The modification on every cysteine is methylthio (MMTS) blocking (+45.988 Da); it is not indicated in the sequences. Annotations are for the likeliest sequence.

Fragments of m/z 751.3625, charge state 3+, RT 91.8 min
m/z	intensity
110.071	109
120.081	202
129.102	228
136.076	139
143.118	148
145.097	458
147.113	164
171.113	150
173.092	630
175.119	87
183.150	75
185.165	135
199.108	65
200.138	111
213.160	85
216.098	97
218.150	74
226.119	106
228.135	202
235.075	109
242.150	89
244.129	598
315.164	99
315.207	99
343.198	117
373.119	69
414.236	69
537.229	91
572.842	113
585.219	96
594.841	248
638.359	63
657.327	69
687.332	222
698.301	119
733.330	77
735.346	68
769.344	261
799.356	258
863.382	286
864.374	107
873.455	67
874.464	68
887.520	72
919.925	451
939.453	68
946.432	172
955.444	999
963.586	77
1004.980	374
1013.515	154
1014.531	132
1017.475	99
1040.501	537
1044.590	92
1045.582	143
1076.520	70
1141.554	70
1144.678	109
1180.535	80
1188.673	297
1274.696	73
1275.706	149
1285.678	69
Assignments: 147.113 y1, 218.150 y2, 585.219 y5, 698.301 y6, 769.344 y7, 939.453 y9, 799.356 y14(2+), 863.382 y15(2+), 919.925 y16(2+), 955.444 y17(2+), 1004.980 y18(2+), 1040.501 y19(2+), 173.092 b2, 244.129 b3, 343.198 b4, 414.236 b5, 657.327 b12(2+), 129.102 y1-H2O, 200.138 y2-H2O, 946.432 y17-H2O(2+), 226.119 b3-H2O, 638.359 b7-NH3, 145.097 a2, 143.118 int AV-CO, 171.113 int AV, 242.150 int LQ
Sequence: TAAVALQEEREDAVALCSMAK
Confidence: very high, 99%
PTMs: only the fixed ones
Monoisotopic mass: 2251.0647 Da
Cleavages seen: 12 of 20
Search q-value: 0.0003
Order taken from the database: T1-A2, E8-D12, A13-V14, C17-M19

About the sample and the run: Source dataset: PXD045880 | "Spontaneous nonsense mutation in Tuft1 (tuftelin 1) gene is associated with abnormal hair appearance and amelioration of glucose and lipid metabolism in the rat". Source organism: Rattus norvegicus. Recorded for this sample: strain: BXH6 recombinant inbred; material: liver; genotype: Tuft1 nonsense mutant. Digestion of the proteins employed trypsin. Acquisition details: instrument Orbitrap Exploris 480, fragmentation HCD.